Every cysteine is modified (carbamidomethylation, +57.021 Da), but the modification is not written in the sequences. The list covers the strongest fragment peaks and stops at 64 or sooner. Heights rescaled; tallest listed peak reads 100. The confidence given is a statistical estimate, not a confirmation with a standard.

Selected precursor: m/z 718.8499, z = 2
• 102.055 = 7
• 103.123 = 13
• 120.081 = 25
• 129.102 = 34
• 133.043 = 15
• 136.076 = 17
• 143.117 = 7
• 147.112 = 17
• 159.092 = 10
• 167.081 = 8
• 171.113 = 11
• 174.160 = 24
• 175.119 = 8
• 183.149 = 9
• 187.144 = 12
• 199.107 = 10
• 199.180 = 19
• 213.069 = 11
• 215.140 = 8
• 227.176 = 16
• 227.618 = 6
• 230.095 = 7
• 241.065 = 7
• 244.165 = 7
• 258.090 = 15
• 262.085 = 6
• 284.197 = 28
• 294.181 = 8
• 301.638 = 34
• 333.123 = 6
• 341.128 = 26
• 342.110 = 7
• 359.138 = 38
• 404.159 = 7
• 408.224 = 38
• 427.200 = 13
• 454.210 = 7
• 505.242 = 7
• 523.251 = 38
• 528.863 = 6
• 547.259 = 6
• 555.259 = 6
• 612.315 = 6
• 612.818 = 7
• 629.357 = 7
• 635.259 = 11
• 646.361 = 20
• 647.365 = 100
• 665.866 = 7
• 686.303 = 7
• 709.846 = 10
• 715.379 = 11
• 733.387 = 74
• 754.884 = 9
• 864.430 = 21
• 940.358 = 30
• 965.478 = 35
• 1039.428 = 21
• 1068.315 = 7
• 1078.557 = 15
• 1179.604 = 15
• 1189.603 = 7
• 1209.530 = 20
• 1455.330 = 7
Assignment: CPTLTMPLN[Deamidated]GGFK [almost certain]
Molecular formula: C63H101N15O19S2 | Matched intensity: 43% | Species: Xenopus laevis | Residues the ladder does not order: C1-P2, P7-L8
Peak identities:
| m/z | ion |
|---|---|
| 147.112 | y1 |
| 294.181 | y2 |
| 408.224 | y4 |
| 523.251 | y5 |
| 733.387 | y7 |
| 864.430 | y8 |
| 965.478 | y9 |
| 1078.557 | y10 |
| 1179.604 | y11 |
| 258.090 | b2 |
| 359.138 | b3 |
| 129.102 | y1-H2O |
| 341.128 | b3-H2O |
| 454.210 | b4-H2O |
| 555.259 | b5-H2O |
| 686.303 | b6-H2O |
| 133.043 | a1 |
| 230.095 | a2 |
| 709.846 | prec-H2O^2+ |
| 120.081 | immonium F |

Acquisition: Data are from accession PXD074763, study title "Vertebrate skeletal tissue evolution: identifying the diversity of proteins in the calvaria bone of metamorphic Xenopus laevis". This one is from Xenopus laevis. Sample conditions: material: calvaria bone (frontoparietal); time: stage NF60 (metamorphic tadpole). The peptides come from proteins digested with trypsin. The fragmentation method was HCD, and the measurements were made on Q Exactive HF-X.